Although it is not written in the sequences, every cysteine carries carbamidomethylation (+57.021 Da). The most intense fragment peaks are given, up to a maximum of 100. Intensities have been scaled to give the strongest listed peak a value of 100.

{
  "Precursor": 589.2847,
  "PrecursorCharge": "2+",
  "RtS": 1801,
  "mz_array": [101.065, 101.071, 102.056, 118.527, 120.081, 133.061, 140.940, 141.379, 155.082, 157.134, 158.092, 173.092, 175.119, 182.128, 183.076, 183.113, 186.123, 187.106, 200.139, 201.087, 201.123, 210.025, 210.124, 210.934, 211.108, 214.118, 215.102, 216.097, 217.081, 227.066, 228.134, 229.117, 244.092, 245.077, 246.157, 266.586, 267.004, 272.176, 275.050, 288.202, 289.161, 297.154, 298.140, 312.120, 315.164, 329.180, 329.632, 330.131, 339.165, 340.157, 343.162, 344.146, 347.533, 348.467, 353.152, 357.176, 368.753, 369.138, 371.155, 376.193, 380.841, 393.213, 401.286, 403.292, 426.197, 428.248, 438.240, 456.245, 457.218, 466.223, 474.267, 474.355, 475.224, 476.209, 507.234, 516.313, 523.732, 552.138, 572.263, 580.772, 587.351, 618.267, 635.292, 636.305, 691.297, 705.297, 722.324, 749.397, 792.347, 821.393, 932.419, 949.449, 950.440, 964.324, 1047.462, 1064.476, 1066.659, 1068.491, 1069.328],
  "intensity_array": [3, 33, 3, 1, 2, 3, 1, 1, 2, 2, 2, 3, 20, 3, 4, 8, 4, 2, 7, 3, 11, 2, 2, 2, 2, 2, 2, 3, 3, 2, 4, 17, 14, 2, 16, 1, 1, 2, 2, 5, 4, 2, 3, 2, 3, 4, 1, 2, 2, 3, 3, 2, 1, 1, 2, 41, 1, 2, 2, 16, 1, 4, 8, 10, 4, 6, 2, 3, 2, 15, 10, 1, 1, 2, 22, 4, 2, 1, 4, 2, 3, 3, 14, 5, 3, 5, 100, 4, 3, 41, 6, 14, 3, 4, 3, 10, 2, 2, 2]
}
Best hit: LDQVSQMSNR
Chance of being right: 99%
Other contenders: nothing close
Error: -0.7 ppm
Explained intensity: 69%
Backbone bonds with an ion: 9 of 9
From protein: Longin domain-containing protein (AXG93_872s1020, A0A176VL59)
Location: 334-343
Species: Marchantia polymorpha
Precursor neutral mass: 1176.555 Da
Order not fixed by the main ion series: none
Peak annotations: 101.07 (Q immonium), 158.09 (y_1-NH3), 175.12 (y_1), 187.11 (int(VS)), 200.14 (int(QV-CO)), 201.12 (a_2), 211.11 (b_2-H2O), 216.10 (int(SQ)), 228.13 (int(QV)), 229.12 (b_2), 244.09 (int(DQ)), 289.16 (y_2), 297.15 (int(QVS-H2O)), 315.16 (int(QVS)), 329.18 (a_3), 339.17 (b_3-H2O), 343.16 (int(DQV)), 353.15 (y_6-NH3++), 357.18 (b_3), 376.19 (y_3), 428.25 (a_4), 456.25 (b_4), 466.22 (y_8-H2O++), 475.22 (y_8++), 507.23 (y_4), 523.73 (y_9-H2O++), 580.77 (precursor-NH3++), 618.27 (y_5-NH3), 635.29 (y_5), 705.30 (y_6-NH3), 722.32 (y_6), 821.39 (y_7), 932.42 (y_8-NH3), 949.45 (y_8), 1064.48 (y_9)

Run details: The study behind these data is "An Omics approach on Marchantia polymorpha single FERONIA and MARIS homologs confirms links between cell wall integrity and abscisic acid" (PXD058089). In terms of species, the sample is from Marchantia polymorpha. Sample details: run type: fraction series; material: thallus with rhizoids; pooled conditions: Tak-1, Tak-2, Mpfer-1, Mpmri-1; extract: strong cation exchange fractionation; fraction: SCX fraction 5. The peptides result from digestion with trypsin. How were the spectra acquired? On Q Exactive Plus, using HCD.